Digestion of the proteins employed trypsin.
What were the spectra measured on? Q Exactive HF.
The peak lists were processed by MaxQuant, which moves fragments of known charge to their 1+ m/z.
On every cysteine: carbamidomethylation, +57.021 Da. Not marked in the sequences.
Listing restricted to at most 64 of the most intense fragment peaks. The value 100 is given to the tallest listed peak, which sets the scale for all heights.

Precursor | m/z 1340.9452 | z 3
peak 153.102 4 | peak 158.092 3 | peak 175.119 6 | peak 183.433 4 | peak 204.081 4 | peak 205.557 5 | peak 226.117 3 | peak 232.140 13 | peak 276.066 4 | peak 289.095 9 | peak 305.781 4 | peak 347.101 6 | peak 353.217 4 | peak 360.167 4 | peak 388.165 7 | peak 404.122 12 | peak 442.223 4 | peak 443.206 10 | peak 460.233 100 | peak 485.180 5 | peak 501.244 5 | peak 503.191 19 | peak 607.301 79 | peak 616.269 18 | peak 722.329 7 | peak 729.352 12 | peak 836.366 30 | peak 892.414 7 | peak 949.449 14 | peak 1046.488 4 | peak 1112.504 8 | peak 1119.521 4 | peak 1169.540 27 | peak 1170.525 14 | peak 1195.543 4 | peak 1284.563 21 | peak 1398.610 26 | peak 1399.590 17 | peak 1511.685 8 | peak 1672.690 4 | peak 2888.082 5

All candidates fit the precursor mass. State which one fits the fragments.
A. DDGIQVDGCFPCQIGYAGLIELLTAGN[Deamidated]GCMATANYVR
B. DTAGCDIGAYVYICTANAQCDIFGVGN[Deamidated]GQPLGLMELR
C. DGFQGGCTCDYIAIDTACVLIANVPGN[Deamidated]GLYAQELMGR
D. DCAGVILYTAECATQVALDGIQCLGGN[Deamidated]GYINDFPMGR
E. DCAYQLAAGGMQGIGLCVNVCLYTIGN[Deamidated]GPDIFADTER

Select D (DCAGVILYTAECATQVALDGIQCLGGN[Deamidated]GYINDFPMGR). Count of matched b and y ions: 1 for A, 1 for B, 2 for C, 19 for D and 3 for E.

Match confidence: 0.98
Peaks accounted for: y1-NH3 = 158.092, y1 = 175.119, y2 = 232.140, b2 = 276.066, internal QC = 289.095, b3 = 347.101, internal CAGV = 388.165, b4 = 404.122, y4-H2O = 442.223, y4-NH3 = 443.206, y4 = 460.233, b5-H2O = 485.180, b5 = 503.191, y5 = 607.301, b6 = 616.269, y6 = 722.329, b7 = 729.352, y7 = 836.366, b8 = 892.414, y8 = 949.449, b10-H2O = 1046.488, y9 = 1112.504, y10 = 1169.540, y11 = 1284.563, y13 = 1398.610, y14 = 1511.685